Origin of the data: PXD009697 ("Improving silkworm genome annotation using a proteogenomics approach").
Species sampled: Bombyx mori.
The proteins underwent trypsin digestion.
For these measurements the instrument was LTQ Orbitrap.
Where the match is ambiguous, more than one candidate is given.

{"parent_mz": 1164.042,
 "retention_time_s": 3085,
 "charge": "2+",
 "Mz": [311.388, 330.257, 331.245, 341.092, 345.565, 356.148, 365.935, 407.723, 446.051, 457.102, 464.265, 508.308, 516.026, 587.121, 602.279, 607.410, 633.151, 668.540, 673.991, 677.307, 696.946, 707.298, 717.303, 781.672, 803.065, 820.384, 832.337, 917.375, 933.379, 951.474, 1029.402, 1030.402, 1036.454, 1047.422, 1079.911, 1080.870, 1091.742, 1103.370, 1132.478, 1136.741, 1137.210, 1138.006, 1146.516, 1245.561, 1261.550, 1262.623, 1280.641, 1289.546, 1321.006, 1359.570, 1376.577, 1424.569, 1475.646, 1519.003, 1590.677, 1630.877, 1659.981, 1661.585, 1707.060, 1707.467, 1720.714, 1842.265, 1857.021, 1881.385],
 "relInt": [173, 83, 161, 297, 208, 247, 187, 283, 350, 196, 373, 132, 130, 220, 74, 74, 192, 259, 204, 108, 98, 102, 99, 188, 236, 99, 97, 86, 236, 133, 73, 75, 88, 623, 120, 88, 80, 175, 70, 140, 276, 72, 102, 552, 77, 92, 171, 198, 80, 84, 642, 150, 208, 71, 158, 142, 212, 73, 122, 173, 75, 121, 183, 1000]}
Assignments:
y4: 602.279
y5: 717.303
y6: 832.337
y7: 933.379
y8-H2O: 1029.402
y8-NH3: 1030.402
y8: 1047.422
b11-NH3: 1262.623
y10: 1289.546
y11: 1376.577
y12: 1475.646
y13: 1590.677
Possible identities:
* ILSFFQDVSQ(+0.98)LNTDDEYYK via the M+1 peak	0.85
* ILSFFQ(+0.98)DVSQ(+0.98)LNTDDEYYK	0.05
The extra dalton could be deamidation or an isotope peak.
Modified residues: deamidation on Q10
Elemental formula: C106H152N22O37
Monoisotopic mass: 2325.0689 Da
Matched intensity: 22%
Order not fixed by the main ion series: I1-Q6, Q10-L11, E16-K19